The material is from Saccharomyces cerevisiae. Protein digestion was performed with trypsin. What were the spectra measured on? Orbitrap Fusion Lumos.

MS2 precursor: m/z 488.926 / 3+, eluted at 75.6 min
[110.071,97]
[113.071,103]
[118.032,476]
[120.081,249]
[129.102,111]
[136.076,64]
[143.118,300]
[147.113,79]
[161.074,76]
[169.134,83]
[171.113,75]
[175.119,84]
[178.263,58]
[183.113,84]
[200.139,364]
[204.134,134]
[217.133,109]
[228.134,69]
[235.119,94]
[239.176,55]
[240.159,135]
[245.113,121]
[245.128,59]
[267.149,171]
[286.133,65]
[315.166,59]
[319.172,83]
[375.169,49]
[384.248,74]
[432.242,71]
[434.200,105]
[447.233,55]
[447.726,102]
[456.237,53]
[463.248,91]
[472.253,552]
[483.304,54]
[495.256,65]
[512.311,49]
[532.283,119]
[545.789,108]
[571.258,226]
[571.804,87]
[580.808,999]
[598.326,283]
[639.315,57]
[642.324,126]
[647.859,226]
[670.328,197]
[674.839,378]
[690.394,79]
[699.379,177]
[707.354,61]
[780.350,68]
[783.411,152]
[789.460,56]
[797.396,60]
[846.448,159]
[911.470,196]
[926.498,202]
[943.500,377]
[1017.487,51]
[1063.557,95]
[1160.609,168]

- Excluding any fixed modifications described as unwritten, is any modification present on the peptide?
  Modifications to report: none.

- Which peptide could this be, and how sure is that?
  NLFFPFTDAHKK [99%]

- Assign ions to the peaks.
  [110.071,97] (immonium H)
[113.071,103] (unknown)
[118.032,476] (unknown)
[120.081,249] (immonium F)
[129.102,111] (y_1-H2O)
[136.076,64] (unknown)
[143.118,300] (unknown)
[147.113,79] (y_1)
[161.074,76] (unknown)
[169.134,83] (unknown)
[171.113,75] (unknown)
[175.119,84] (unknown)
[178.263,58] (unknown)
[183.113,84] (unknown)
[200.139,364] (a_2)
[204.134,134] (unknown)
[217.133,109] (unknown)
[228.134,69] (b_2)
[235.119,94] (unknown)
[239.176,55] (unknown)
[240.159,135] (unknown)
[245.113,121] (unknown)
[245.128,59] (unknown)
[267.149,171] (unknown)
[286.133,65] (unknown)
[315.166,59] (unknown)
[319.172,83] (unknown)
[375.169,49] (unknown)
[384.248,74] (unknown)
[432.242,71] (unknown)
[434.200,105] (unknown)
[447.233,55] (unknown)
[447.726,102] (unknown)
[456.237,53] (unknown)
[463.248,91] (y_8-H2O++)
[472.253,552] (y_8++)
[483.304,54] (y_4)
[495.256,65] (unknown)
[512.311,49] (unknown)
[532.283,119] (unknown)
[545.789,108] (y_9++)
[571.258,226] (unknown)
[571.804,87] (unknown)
[580.808,999] (unknown)
[598.326,283] (y_5)
[639.315,57] (unknown)
[642.324,126] (unknown)
[647.859,226] (unknown)
[670.328,197] (unknown)
[674.839,378] (unknown)
[690.394,79] (unknown)
[699.379,177] (y_6)
[707.354,61] (unknown)
[780.350,68] (unknown)
[783.411,152] (unknown)
[789.460,56] (unknown)
[797.396,60] (unknown)
[846.448,159] (y_7)
[911.470,196] (unknown)
[926.498,202] (unknown)
[943.500,377] (y_8)
[1017.487,51] (unknown)
[1063.557,95] (unknown)
[1160.609,168] (unknown)

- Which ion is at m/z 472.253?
  The ion at m/z 472.253 is y_8++, corresponding to the last 8 residues (PFTDAHKK), charge 2+.